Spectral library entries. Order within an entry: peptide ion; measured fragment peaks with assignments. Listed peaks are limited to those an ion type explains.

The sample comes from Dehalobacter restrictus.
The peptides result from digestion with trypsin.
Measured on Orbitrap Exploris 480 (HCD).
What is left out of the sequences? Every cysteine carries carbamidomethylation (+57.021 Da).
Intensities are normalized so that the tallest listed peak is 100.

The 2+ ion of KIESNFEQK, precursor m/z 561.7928
129.102(100) <y1-H2O>
881.399(52) <y7>
994.484(30) <y8>
752.356(18) <y6>
258.146(18) <y2-NH3>
147.113(17) <y1>
275.172(14) <y2>
130.086(13) <y1-NH3>
257.161(10) <y2-H2O>
553.280(10) <p-NH3++>
863.389(9) <y7-H2O>
848.416(8) <b7>
386.203(8) <y3-H2O>
120.081(7) <imm. F>
719.371(7) <b6>
242.187(7) <b2>
478.194(7) <internal ESNF>
404.214(6) <y3>
551.282(6) <y4>
665.326(5) <y5>
977.467(5) <y8-NH3>
702.348(4) <b6-NH3>
976.476(4) <b8>
214.192(4) <a2>
371.230(4) <b3>
225.160(4) <b2-NH3>
313.115(4) <internal ESN-H2O>
555.277(4) <b5-NH3>
224.176(3) <b2-H2O>
831.389(3) <b7-NH3>
353.219(3) <b3-H2O>
277.119(3) <internal FE>
331.125(3) <internal ESN>
572.304(3) <b5>
349.150(3) <internal SNF>
243.135(2) <internal IE>
830.405(2) <b7-H2O>
202.083(2) <internal SN>
Posterior probability: 0.99

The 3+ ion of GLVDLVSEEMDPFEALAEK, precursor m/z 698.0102
904.476(100) <y8>
452.742(54) <y8++>
143.118(46) <a2>
660.356(39) <y6>
807.424(34) <y7>
531.313(31) <y5>
171.113(28) <b2>
498.292(28) <b5>
385.208(28) <b4>
1019.505(27) <y9>
217.082(25) <internal SE>
346.124(22) <internal SEE>
328.187(22) <internal LVD>
347.193(21) <y3>
445.209(18) <internal PFEA>
217.134(17) <internal PF-CO>
460.276(17) <y4>
229.119(15) <internal DL>
374.171(14) <internal PFE>
470.297(13) <a5>
147.113(13) <y1>
1150.544(12) <y10>
597.360(12) <b6>
270.182(12) <b3>
120.081(11) <imm. F>
245.129(11) <internal PF>
189.087(11) <internal SE-CO>
558.292(9) <internal PFEAL>
201.123(9) <internal DL-CO>
358.107(9) <internal EMD-H2O>
629.329(9) <internal PFEALA>
258.145(9) <y2-H2O>
276.156(9) <y2>
1279.588(8) <y11>
247.075(7) <internal MD>
376.117(7) <internal EMD>
129.102(7) <y1-H2O>
1495.661(6) <y13>
259.093(6) <internal EE>
130.086(6) <y1-NH3>
569.366(6) <a6>
215.103(6) <internal VD>
642.345(5) <y6-H2O>
185.165(5) <internal LV-CO>
213.160(5) <internal LV>
328.114(5) <internal SEE-H2O>
187.108(5) <internal VS>
367.198(5) <b4-H2O>
942.479(5) <b9>
Posterior probability: 0.99